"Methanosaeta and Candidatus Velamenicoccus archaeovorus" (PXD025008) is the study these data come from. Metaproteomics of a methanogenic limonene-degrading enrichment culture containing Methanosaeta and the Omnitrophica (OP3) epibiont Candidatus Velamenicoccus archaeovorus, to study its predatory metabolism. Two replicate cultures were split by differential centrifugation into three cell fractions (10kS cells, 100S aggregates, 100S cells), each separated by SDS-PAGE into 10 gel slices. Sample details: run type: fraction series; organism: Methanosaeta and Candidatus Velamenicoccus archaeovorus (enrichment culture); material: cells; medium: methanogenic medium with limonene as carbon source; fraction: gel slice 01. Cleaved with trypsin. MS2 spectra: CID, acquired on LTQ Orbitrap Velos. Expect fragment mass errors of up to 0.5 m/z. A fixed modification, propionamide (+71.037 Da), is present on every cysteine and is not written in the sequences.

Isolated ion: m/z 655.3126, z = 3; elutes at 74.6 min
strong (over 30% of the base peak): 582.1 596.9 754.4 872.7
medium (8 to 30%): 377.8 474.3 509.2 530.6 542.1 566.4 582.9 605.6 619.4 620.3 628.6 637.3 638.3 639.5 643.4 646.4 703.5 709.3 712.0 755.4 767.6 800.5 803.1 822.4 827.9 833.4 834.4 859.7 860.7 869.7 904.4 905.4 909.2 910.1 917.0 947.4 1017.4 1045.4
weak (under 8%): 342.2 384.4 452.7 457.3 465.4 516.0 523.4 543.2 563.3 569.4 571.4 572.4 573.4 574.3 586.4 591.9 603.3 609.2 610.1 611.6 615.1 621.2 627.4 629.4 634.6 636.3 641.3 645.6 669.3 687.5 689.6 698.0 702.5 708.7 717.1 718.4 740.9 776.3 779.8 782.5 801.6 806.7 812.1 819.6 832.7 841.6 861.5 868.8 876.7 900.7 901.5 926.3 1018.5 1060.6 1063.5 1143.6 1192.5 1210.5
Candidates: {"IIDDETLM(+15.99)IADNFFYK": 0.90}
Modifications: oxidation on M8
Precursor mass error: -6.4 ppm
Cleavages seen: 9 of 15
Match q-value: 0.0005
Measured neutral mass: 1962.916 Da
Order not shown by the fragments: D4-T6, N12-F14, Y15-K16
What each peak is:
  342.2 b3
  474.3 b8++
  509.2 y8++
  530.6 b9++
  566.4 b10++
  687.5 b6
  718.4 y5
  754.4 y12++ or b13++
  800.5 b7
  801.6 b7 M+1
  803.1 y13-H2O++
  827.9 b14++
  833.4 y6
  834.4 y6 M+1
  869.7 y14++
  904.4 y7
  905.4 y7 M+1
  947.4 b8
  1017.4 y8
  1018.5 y8 M+1
  1060.6 b9